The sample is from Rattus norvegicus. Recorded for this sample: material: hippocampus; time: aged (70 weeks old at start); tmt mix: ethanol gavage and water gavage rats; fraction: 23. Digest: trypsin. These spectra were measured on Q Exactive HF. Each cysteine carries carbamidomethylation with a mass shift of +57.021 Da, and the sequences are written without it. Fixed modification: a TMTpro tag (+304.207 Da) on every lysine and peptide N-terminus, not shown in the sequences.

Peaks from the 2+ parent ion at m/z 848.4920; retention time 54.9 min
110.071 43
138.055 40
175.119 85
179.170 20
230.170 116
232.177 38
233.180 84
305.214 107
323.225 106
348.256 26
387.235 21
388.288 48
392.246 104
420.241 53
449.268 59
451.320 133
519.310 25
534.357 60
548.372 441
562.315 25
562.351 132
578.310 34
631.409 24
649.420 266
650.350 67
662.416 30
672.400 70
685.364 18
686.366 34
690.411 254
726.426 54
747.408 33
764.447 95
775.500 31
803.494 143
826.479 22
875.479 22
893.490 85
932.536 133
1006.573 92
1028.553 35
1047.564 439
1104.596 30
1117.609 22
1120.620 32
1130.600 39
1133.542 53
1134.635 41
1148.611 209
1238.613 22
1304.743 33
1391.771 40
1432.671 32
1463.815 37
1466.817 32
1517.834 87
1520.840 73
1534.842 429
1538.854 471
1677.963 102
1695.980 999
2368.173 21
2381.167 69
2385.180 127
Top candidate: SGLQLEDTPK, very high
Elemental formula: C62[13C]14H128N14[15N]4O24 | Precursor error: -0.3 ppm | Share of listed intensity explained: 61% | Bonds covered: 9 of 9 | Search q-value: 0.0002 | Precursor neutral mass: 1694.969 Da | Residues the ladder does not order: none
Peak labels:
110.071 43 none
138.055 40 none
175.119 85 none
179.170 20 none
230.170 116 none
232.177 38 none
233.180 84 none
305.214 107 cleaved tag
323.225 106 none
348.256 26 none
387.235 21 none
388.288 48 none
392.246 104 b1
420.241 53 none
449.268 59 b2
451.320 133 y1
519.310 25 none
534.357 60 a3
548.372 441 y2
562.315 25 none
562.351 132 b3
578.310 34 none
631.409 24 y3-H2O
649.420 266 y3
650.350 67 none
662.416 30 a4
672.400 70 b4-H2O
685.364 18 none
686.366 34 none
690.411 254 b4
726.426 54 none
747.408 33 none
764.447 95 y4
775.500 31 a5
803.494 143 b5
826.479 22 none
875.479 22 y5-H2O
893.490 85 y5
932.536 133 b6
1006.573 92 y6
1028.553 35 none
1047.564 439 b7
1104.596 30 none
1117.609 22 y7-NH3
1120.620 32 a8
1130.600 39 b8-H2O
1133.542 53 none
1134.635 41 y7
1148.611 209 b8
1238.613 22 none
1304.743 33 y9
1391.771 40 none
1432.671 32 none
1463.815 37 none
1466.817 32 none
1517.834 87 none
1520.840 73 none
1534.842 429 none
1538.854 471 none
1677.963 102 none
1695.980 999 precursor
2368.173 21 none
2381.167 69 none
2385.180 127 none